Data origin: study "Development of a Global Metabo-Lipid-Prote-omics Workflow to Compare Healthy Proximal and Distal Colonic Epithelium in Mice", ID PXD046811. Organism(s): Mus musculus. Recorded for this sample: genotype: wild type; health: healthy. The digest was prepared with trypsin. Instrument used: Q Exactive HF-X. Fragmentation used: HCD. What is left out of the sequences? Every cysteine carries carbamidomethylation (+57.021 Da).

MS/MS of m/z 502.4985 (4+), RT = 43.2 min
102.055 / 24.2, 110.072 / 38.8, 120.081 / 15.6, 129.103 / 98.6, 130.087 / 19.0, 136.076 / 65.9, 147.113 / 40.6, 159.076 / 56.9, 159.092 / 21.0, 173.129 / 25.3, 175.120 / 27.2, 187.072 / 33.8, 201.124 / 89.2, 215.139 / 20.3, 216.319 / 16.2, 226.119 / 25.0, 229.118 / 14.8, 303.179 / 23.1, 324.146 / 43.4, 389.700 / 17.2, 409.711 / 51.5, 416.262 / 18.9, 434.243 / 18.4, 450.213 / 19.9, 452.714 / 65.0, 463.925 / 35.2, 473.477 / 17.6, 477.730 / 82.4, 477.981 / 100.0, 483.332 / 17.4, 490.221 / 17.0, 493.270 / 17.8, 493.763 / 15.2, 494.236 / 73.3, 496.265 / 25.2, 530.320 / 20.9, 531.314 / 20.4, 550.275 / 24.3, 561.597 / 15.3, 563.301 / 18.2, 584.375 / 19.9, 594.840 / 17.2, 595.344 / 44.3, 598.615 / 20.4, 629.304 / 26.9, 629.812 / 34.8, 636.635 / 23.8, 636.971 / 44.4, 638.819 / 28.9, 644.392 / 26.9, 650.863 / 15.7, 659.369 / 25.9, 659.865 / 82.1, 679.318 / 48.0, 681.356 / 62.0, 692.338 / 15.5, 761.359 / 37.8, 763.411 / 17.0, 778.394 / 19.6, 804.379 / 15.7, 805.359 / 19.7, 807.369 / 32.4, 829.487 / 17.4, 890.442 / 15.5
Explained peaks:
ion	m/z
E immonium	102.055
y1	175.120
y6++	389.700
b9-H2O++	477.730
y4	550.275
y15+++	561.597
y17+++	636.635
y17+++ M+1	636.971
y5	679.318
y6-NH3	761.359
y6	778.394
Hits:
1. VPQSTKAEMDAAVESCKR: 0.90
Elemental formula: C81H139N25O30S2
Calculated mass: 2005.9561 Da
Backbone bonds with an ion: 6 of 17
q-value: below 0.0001
Protein match: Methylmalonate-semialdehyde/malonate-semialdehyde dehydrogenase [acylating], mitochondrial (Aldh6a1, Q9EQ20)
Protein positions: 71-88
Organism: Mus musculus
Observed mass: 2005.965 Da
Residues the ladder does not order: P2-Q3, S4-A12, S15-K17